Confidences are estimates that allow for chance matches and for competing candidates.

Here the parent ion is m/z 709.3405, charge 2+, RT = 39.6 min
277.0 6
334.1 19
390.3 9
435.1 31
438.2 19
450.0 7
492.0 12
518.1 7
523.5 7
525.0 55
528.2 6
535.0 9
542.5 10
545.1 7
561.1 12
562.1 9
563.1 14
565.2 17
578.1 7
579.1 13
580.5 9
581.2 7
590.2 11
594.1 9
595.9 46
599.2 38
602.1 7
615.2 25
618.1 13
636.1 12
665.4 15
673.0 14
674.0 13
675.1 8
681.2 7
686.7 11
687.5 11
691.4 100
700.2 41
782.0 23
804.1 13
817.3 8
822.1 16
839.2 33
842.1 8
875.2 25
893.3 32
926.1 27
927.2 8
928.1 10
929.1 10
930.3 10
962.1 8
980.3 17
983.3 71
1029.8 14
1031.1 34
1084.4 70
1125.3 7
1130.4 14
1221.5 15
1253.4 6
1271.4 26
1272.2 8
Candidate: GYITGSGWASYQK
Assignment confidence: 0.99
Modified residues: none | Formula: C65H92N16O20 | Share of listed intensity explained: 59% | Bonds covered: 10 of 12 | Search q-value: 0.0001 | Order taken from the database: G1-Y2, Y11-Q12
Peak labels: 983.3 is y9, 1084.4 is y10, 525.0 is y4, 595.9 is y5, 700.2 is precursor-H2O(2+), 599.2 is y11(2+), 839.2 is y7, 893.3 is b9, 435.1 is b4, 926.1 is y8, 1271.4 is b12, 875.2 is b9-H2O, 782.0 is y6, 438.2 is y3, 334.1 is b3, 980.3 is b10, 822.1 is b8, 804.1 is b8-H2O, 618.1 is b7-H2O, 579.1 is b6, 636.1 is b7, 492.0 is b5, 561.1 is b6-H2O, 927.2 is y8 13C, 962.1 is b10-H2O, 1125.3 is b11-H2O, 578.1 is y5-H2O, 1253.4 is b12-H2O

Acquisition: Digestion protease: trypsin. Fragment spectra were generated by CID and measured on Orbitrap Fusion Lumos. MS2 resolution: low (0.5 m/z tolerance).